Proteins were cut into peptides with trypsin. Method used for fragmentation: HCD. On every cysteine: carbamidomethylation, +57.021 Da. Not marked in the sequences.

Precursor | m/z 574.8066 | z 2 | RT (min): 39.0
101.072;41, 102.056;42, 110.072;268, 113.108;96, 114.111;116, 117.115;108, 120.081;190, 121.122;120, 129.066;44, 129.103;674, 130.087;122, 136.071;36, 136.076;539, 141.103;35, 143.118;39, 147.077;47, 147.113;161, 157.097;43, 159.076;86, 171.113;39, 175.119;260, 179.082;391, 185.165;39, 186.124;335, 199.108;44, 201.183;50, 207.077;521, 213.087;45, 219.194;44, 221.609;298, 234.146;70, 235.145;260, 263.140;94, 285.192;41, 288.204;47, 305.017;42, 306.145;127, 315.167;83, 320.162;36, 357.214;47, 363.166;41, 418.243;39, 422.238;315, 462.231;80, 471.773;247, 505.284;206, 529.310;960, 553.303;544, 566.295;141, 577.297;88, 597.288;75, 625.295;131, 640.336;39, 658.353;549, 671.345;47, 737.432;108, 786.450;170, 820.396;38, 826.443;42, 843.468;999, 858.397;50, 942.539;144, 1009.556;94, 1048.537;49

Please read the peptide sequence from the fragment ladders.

Precursor m/z 574.8066, charge 2+, neutral mass 1147.599 Da.

Series: y; read from: C-terminus; start: water plus a proton (19.018):
y1 175.119: +156.101 = R
y2 288.204: +113.085 = L/I
y ion 529.310: +241.106 = residues left unassigned
y ion 658.353: +129.043 = E
y ion 786.450: +128.097 = K
y ion 843.468: +57.018 = G
y ion 942.539: +99.071 = V
How far from the last y ion to MH+? 206.07 = Y with the terminal +43.01

b series, N-terminal residue first, counted from a proton (1.007):
b1 207.077: +206.070 = Y with the terminal +43.01
b2 306.145: +99.068 = V
b3 363.166: +57.021 = G

These steps get as far as (carb)-YVGKE[241.106 Da]LR, leaving the gaps open. Each L may be isoleucine.

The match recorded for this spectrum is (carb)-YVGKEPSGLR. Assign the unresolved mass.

241.106: PSG, 241.106 by calculation
Its calculated mass is 1147.599 Da, and the precursor gives 1147.599.

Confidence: 99%
Fragment ions:
843.468	y8
529.310	y5
129.103	internal-VG-CO
658.353	y6
136.076	imm. Y
207.077	b1
179.082	a1
186.124	internal-GK
422.238	y8²⁺
175.119	y1
471.773	y9²⁺
786.450	y7
942.539	y9
566.295	parent-NH3²⁺
306.145	b2
315.167	internal-GKE
288.204	y2
157.097	internal-VG
102.056	imm. E
826.443	y8-NH3
363.166	b3
285.192	internal-VGK
171.113	internal-GL
143.118	internal-GL-CO